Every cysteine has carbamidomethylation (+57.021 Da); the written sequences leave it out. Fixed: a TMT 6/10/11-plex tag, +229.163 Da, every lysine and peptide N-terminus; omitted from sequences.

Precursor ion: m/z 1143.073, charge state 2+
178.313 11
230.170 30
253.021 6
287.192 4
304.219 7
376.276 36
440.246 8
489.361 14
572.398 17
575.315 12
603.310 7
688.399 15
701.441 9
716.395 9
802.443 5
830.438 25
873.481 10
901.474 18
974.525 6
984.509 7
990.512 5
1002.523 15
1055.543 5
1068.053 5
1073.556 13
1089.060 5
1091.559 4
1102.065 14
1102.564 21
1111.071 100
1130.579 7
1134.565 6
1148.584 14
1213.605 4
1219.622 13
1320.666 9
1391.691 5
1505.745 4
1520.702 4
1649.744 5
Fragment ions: 230.170 -> intact tag | 287.192 -> b1 | 376.276 -> y1 | 440.246 -> b2 | 489.361 -> y2 | 572.398 -> y3-CH4SO | 575.315 -> a3 | 603.310 -> b3 | 688.399 -> a4 | 701.441 -> y4-CH4SO | 716.395 -> b4 | 802.443 -> a5 | 830.438 -> b5 | 873.481 -> a6 | 901.474 -> b6 | 974.525 -> a7 | 984.509 -> b7-H2O | 990.512 -> y6-CH4SO | 1002.523 -> b7 | 1055.543 -> b8-H2O | 1073.556 -> b8 | 1091.559 -> y7-CH4SO | 1111.071 -> precursor-CH4SO²⁺ | 1130.579 -> b9 | 1134.565 -> precursor-NH3²⁺ | 1148.584 -> y8-CH4SO | 1219.622 -> y9-CH4SO | 1320.666 -> y10-CH4SO | 1505.745 -> y12-CH4SO | 1520.702 -> b12 | 1649.744 -> b13
Interpretation: GH(ox)YLNATAGTCEEM(ox)IK, 0.45 or GH(ox)YLNATAGTCEEM(ox)LK, 0.45
These differ only by I and L, which have the same mass.

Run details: The sample derives from Arabidopsis thaliana. Conditions of this sample: strain: Col-4; material: seedlings; genotype: wild type; medium: half-strength Murashige and Skoog, 1% sucrose, agar; fraction: 5. Peptides were generated by digestion with trypsin. Mass spectrometer: Orbitrap Fusion Lumos. Fragmentation method: HCD.